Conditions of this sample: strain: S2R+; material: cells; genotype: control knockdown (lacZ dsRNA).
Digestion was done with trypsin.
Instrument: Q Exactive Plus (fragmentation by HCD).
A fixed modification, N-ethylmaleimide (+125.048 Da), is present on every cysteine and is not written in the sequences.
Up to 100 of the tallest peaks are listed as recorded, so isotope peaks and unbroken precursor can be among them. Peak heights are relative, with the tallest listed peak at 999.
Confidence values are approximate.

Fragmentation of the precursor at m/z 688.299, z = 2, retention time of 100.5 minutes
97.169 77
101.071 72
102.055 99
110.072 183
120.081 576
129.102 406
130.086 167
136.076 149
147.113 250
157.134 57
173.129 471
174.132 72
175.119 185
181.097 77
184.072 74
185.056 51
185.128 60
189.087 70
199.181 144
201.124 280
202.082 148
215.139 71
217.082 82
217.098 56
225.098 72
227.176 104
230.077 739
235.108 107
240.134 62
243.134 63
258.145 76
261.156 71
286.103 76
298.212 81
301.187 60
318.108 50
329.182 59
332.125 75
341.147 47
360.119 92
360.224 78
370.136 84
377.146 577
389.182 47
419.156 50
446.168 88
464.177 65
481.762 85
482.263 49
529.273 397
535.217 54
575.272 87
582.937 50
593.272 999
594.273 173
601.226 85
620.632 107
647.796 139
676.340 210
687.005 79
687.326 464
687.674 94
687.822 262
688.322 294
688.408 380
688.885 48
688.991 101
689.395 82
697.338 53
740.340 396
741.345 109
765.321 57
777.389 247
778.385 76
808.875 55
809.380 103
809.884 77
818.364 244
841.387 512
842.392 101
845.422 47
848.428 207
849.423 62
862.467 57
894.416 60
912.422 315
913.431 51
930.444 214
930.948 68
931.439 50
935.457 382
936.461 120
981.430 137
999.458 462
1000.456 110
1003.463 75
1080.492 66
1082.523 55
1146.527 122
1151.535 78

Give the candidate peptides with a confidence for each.
#1 NDFSATFPSSM(+15.99)R (firm, 99%)

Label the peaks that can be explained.
175.119,y1
593.272,y5
740.340,y6
841.387,y7
912.422,y8
999.458,y9
1146.527,y10
230.077,b2
377.146,b3
464.177,b4
535.217,b5
529.273,y5-CH4SO
676.340,y6-CH4SO
777.389,y7-CH4SO
848.428,y8-CH4SO
894.416,y8-H2O
935.457,y9-CH4SO
1082.523,y10-CH4SO
360.119,b3-NH3
446.168,b4-H2O
765.321,b7-H2O
202.082,a2
217.098,int(FS-H2O)
235.108,int(FS)
120.081,immonium F
594.273,y5 isotope
741.345,y6 isotope
778.385,y7-CH4SO isotope
842.392,y7 isotope
913.431,y8 isotope
936.461,y9-CH4SO isotope
1000.456,y9 isotope

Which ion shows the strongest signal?
What appears at m/z 593.272 is y5, namely the last 5 residues (PSSMR), charge 1+.